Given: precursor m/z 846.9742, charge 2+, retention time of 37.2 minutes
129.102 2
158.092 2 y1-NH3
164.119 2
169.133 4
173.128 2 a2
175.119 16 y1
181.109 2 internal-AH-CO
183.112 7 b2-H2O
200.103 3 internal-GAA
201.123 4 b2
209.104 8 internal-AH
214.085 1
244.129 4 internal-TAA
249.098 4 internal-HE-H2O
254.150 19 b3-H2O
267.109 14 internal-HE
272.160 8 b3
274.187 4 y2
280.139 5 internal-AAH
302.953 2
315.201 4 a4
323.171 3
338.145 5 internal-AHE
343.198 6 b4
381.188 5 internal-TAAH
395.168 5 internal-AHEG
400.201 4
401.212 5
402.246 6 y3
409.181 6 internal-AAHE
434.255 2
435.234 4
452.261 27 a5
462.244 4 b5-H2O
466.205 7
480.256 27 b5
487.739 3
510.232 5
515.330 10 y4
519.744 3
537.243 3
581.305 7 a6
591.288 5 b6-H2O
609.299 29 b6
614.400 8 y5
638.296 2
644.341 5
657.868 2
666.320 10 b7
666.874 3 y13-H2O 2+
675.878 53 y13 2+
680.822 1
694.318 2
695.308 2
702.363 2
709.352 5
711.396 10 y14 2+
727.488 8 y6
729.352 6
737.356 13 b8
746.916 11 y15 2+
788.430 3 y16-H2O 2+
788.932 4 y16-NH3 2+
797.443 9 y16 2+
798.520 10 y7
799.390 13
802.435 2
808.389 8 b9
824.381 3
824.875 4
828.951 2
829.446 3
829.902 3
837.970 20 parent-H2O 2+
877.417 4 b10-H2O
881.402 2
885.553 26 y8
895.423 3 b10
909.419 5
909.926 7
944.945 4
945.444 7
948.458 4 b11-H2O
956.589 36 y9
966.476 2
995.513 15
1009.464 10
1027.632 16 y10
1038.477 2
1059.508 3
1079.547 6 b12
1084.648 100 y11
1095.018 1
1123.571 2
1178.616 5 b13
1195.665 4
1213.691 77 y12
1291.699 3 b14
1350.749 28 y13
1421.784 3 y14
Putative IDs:
* VTAAHEGAASALVLQVR, probability 99%
Modifications: none | Bonds covered: 16 of 16 | Measured neutral mass: 1691.934 Da | Order taken from the database: none

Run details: Material from Frankia alni ACN14a was analysed. The sample: strain: ACN14a. Proteolytic enzyme: trypsin. Spectra were acquired on Q Exactive.